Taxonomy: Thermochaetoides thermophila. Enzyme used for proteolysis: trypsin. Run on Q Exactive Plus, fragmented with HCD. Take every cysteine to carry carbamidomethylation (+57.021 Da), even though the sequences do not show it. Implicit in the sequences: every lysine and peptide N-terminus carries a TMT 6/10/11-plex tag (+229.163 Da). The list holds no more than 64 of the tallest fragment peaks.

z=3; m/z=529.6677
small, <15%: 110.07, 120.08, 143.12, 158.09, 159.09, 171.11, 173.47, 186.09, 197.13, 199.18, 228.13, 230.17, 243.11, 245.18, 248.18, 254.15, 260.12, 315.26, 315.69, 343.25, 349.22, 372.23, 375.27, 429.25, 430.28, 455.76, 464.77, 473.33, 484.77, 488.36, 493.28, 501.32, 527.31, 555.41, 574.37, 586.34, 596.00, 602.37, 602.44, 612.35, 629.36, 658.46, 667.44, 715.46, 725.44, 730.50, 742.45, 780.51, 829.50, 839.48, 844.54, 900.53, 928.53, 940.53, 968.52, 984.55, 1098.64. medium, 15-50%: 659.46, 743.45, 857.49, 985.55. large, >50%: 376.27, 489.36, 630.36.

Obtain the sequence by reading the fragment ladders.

Converting the precursor at m/z 529.6677 (3+) to neutral mass gives 1585.981 Da.

From a start of water plus a proton (19.018), the y ions read from the C-terminal end:
y1 376.27: +357.25 = K(+229.16)
y2 489.36: +113.09 = L/I
y3 602.44: +113.08 = L/I
y4 659.46: +57.02 = G
y5 730.50: +71.04 = A
y6 844.54: +114.04 = N
Remaining mass between the last y ion and MH+: 742.45 = residues left unassigned

b ions: N-terminus first, starting mass one proton (1.007):
b1 343.25: +342.24 = L/I with the terminal +229.16
b2 430.28: +87.03 = S
b3 501.32: +71.04 = A
b4 630.36: +129.04 = E
b5 743.45: +113.09 = L/I
b6 857.49: +114.04 = N
b7 928.53: +71.04 = A
b8 985.55: +57.02 = G
b9 1098.64: +113.09 = L/I
MH+ - H2O - last b ion: 470.34 = a gap that may be K(+229.16) + L/I (this step gives no order)

Spectrum assigned to LSAELNAGILK (calc. 1585.981 Da). The steps do not tell L from I, so the letters chosen there are not shown by the ladders.

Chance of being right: 99%
Ion assignments:
489.36,y2+
630.36,b4+
376.27,y1+
985.55,b8+
659.46,y4+
743.45,b5+
857.49,b6+
602.44,y3+
501.32,b3+
968.52,b8-NH3+
730.50,y5+
230.17,whole tag
928.53,b7+
228.13,internal-LN
343.25,b1+
430.28,b2+
602.37,a4+
725.44,b5-H2O+
186.09,internal-NA
143.12,internal-GI-CO
715.46,a5+
844.54,y6+
839.48,b6-H2O+
243.11,internal-NAG
473.33,a3+
829.50,a6+
612.35,b4-H2O+
1098.64,b9+
245.18,y2++
158.09,internal-NA-CO
315.26,a1+
900.53,a7+
171.11,internal-GI